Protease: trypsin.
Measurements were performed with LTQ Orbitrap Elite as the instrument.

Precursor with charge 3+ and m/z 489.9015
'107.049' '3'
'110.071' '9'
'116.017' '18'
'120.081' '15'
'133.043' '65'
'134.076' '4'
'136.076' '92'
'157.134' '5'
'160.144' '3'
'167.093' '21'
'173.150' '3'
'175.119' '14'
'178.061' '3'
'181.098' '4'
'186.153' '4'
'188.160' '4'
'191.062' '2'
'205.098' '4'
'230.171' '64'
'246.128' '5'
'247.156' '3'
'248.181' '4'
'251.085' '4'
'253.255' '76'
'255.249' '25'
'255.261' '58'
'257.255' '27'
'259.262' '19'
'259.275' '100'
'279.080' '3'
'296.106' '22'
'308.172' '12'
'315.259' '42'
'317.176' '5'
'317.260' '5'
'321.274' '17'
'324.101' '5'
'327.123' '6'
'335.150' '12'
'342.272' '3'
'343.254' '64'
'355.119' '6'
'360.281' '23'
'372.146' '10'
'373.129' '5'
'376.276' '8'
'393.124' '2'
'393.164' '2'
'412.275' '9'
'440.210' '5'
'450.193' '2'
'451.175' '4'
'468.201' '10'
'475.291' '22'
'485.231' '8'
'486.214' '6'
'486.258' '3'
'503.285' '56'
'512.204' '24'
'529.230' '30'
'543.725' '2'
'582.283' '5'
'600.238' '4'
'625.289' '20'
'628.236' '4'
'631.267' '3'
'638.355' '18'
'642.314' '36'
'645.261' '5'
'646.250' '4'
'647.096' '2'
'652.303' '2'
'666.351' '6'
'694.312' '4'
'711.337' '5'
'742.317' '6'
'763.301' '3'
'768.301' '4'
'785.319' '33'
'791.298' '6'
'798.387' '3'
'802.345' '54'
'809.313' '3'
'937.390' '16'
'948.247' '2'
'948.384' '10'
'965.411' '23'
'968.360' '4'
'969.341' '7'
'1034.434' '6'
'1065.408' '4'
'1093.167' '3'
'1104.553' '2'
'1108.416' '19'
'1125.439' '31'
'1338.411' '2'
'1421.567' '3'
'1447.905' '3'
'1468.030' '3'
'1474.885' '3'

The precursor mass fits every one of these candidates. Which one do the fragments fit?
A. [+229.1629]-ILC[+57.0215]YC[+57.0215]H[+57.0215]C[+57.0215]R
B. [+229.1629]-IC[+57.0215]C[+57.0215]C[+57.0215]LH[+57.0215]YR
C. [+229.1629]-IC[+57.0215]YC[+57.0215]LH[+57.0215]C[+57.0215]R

Best fit: C

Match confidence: very likely, 90%
Peak assignments:
175.119 → y1 +R
335.150 → y2 +C[+57.0215]
529.230 → y3 +H[+57.0215]
642.314 → y4 +L
802.345 → y5 +C[+57.0215]
965.411 → y6 +Y
1125.439 → y7 +C[+57.0215]
343.254 → b1 +[+229.1629]-I
503.285 → b2 +C[+57.0215]
666.351 → b3 +Y
512.204 → y3-NH3
625.289 → y4-NH3
785.319 → y5-NH3
393.164 → y5-NH3^2
948.384 → y6-NH3
1108.416 → y7-NH3
315.259 → a1
475.291 → a2
638.355 → a3
296.106 → internal C[+57.0215]Y-CO
308.172 → internal LH[+57.0215]
324.101 → internal C[+57.0215]Y
327.123 → internal H[+57.0215]C[+57.0215]-CO
355.119 → internal H[+57.0215]C[+57.0215]
468.201 → internal C[+57.0215]LH[+57.0215]
628.236 → internal C[+57.0215]LH[+57.0215]C[+57.0215]
631.267 → internal YC[+57.0215]LH[+57.0215]
110.071 → Imm-H
133.043 → Imm-C(cam)
136.076 → Imm-Y
230.171 → whole tag